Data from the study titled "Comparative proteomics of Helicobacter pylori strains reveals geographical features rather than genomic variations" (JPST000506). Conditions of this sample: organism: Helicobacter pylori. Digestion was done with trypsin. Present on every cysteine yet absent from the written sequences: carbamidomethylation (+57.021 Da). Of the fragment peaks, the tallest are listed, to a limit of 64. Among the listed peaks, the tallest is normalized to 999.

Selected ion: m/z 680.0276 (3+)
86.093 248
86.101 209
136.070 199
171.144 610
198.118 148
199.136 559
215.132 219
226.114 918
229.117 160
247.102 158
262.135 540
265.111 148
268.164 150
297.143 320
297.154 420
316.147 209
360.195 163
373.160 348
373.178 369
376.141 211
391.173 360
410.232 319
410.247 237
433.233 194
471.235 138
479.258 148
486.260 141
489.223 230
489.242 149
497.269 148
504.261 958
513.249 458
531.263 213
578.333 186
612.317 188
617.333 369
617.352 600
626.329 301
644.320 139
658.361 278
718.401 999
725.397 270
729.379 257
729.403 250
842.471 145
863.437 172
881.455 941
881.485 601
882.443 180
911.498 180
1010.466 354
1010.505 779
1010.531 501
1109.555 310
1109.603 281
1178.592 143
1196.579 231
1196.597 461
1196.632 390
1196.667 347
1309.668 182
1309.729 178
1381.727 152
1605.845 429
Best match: VVSFPQALSVEYTLLEDK - almost certain
Mods: none
Mass error: -3.0 ppm
Matched intensity: 62%
Bond coverage: 13 of 17
Observed mass: 2037.061 Da
Order taken from the database: S3-F4, P5-Q6, D17-K18
Matched peaks: 262.14 = y(2), 391.17 = y(3), 504.26 = y(4), 617.35 = y(5), 718.40 = y(6), 881.46 = y(7), 1010.51 = y(8), 1109.56 = y(9), 1196.60 = y(10), 1309.67 = y(11), 1605.85 = y(14), 199.14 = b(2), 433.23 = b(4), 658.36 = b(6), 729.40 = b(7), 842.47 = b(8), 373.18 = y(3)-H2O, 486.26 = y(4)-H2O, 863.44 = y(7)-H2O, 1178.59 = y(10)-H2O, 268.16 = b(3)-H2O, 911.50 = b(9)-H2O, 1010.53 = b(10)-H2O, 171.14 = a(2), 226.11 = internal-PQ, 229.12 = internal-VE, 297.15 = internal-PQA, 316.15 = internal-SVE, 410.23 = internal-PQAL, 471.24 = internal-LLED, 497.27 = internal-PQALS, 86.09 = Imm-L/I